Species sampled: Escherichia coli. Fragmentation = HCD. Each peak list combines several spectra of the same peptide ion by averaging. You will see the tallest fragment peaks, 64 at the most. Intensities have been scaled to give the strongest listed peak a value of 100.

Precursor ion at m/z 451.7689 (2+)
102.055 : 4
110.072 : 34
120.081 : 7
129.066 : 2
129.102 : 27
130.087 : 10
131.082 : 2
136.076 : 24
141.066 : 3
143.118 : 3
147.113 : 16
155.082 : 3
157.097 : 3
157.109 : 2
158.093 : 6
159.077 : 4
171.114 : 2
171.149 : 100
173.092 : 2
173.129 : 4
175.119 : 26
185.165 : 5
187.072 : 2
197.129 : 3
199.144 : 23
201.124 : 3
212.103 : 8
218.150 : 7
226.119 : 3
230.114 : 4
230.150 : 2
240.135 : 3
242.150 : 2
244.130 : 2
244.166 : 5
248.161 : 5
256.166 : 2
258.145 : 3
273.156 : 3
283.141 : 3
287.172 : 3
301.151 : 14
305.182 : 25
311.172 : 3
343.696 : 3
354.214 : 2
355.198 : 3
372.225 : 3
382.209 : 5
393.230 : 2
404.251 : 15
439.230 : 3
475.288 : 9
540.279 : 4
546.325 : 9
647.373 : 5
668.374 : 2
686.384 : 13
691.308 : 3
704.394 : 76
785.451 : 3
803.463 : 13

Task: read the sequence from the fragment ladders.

A precursor at m/z 451.7689 with charge 2+ means a neutral mass of 901.523 Da.

Starting from water plus a proton (19.018), the y series reads from the C-terminus:
y1 147.113: +128.095 = K
y2 248.161: +101.048 = T
y3 305.182: +57.021 = G
y4 404.251: +99.069 = V
y5 475.288: +71.037 = A
y6 546.325: +71.037 = A
y7 647.373: +101.048 = T
y8 704.394: +57.021 = G
y9 803.463: +99.069 = V
Gap from the last y ion to MH+: 99.07 = V

Beginning at a proton (1.007), read the b ions from the N-terminus:
b2 199.144: +198.137 = tentatively V + V
b3 256.166: +57.022 = G

The peptide that matches is VVGTAAVGTK, with a calculated mass of 901.523 Da.

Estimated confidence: secure, 99%
Matched peaks:
129.102	y1-H2O
130.087	y1-NH3
131.082	internal GT-CO
141.066	internal GT-H2O
143.118	internal AV-CO
147.113	y1
155.082	internal TA-H2O
157.097	internal VG
159.077	internal GT
171.114	internal AV
171.149	a2
173.092	internal TA
199.144	b2
212.103	internal GTA-H2O
226.119	internal TAA-H2O
230.114	internal GTA
230.150	y2-H2O
240.135	internal VGT-H2O
242.150	internal AAV
244.130	internal TAA
248.161	y2
256.166	b3
258.145	internal VGT
287.172	y3-H2O
301.151	internal GTAA
305.182	y3
343.696	y8-H2O(2+)
393.230	y9-H2O(2+)
404.251	y4
475.288	y5
546.325	y6
647.373	y7
686.384	y8-H2O
704.394	y8
785.451	y9-H2O
803.463	y9